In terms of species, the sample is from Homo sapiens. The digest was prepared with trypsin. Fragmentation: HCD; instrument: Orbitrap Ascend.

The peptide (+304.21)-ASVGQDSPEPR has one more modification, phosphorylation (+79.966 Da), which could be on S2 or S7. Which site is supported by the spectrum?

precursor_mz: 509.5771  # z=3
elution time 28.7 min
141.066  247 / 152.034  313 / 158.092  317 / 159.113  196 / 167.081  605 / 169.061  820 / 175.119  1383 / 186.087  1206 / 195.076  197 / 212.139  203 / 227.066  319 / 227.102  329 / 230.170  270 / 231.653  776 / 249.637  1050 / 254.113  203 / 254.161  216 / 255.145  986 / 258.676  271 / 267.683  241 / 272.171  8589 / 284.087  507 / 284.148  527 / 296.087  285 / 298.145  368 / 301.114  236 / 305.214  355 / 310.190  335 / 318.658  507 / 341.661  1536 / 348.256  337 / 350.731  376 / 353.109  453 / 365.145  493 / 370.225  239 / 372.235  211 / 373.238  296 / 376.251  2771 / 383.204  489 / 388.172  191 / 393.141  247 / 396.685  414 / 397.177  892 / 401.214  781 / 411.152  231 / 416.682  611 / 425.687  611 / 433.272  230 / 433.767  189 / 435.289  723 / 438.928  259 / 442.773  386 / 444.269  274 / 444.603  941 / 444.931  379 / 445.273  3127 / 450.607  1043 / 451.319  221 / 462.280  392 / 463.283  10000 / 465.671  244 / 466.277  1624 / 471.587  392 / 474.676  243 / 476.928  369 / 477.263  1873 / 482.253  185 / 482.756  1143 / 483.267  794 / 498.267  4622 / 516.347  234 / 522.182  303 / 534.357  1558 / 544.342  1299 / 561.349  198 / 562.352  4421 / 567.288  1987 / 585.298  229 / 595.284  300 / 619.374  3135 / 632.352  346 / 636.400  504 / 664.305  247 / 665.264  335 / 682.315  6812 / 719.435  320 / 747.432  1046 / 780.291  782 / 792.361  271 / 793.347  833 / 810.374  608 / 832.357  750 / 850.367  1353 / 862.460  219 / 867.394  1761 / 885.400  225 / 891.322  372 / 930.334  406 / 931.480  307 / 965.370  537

The modification resides on S7; written in full, (+304.21)-ASVGQDS(+79.97)PEPR. Looking at b2 at 463.283, b3 at 562.352 and b4 at 619.374, the match is with S7, not with S2.

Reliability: 99%
Identified fragments: 175.119 -> y1 +R, 272.171 -> y2 +P, 401.214 -> y3 +E, 498.267 -> y4 +P, 249.637 -> y4++, 665.264 -> y5 +S(+79.97), 780.291 -> y6 +D, 965.370 -> y8 +GQ, 376.251 -> b1 +(+304.21)-A, 463.283 -> b2 +S, 562.352 -> b3 +V, 619.374 -> b4 +G, 747.432 -> b5 +Q, 862.460 -> b6 +D, 158.092 -> y1-NH3, 254.161 -> y2-H2O, 255.145 -> y2-NH3, 383.204 -> y3-H2O, 567.288 -> y5-H3PO4, 284.148 -> y5-H3PO4++, 682.315 -> y6-H3PO4, 341.661 -> y6-H3PO4++, 810.374 -> y7-H3PO4, 891.322 -> y7-NH3, 867.394 -> y8-H3PO4, 474.676 -> y8-NH3++, 445.273 -> b2-H2O, 544.342 -> b3-H2O, 931.480 -> b7-H3PO4, 348.256 -> a1, 435.289 -> a2, 534.357 -> a3, 719.435 -> a5, 186.087 -> internal GQ, 227.102 -> internal PE, 301.114 -> internal GQD, 305.214 -> intact tag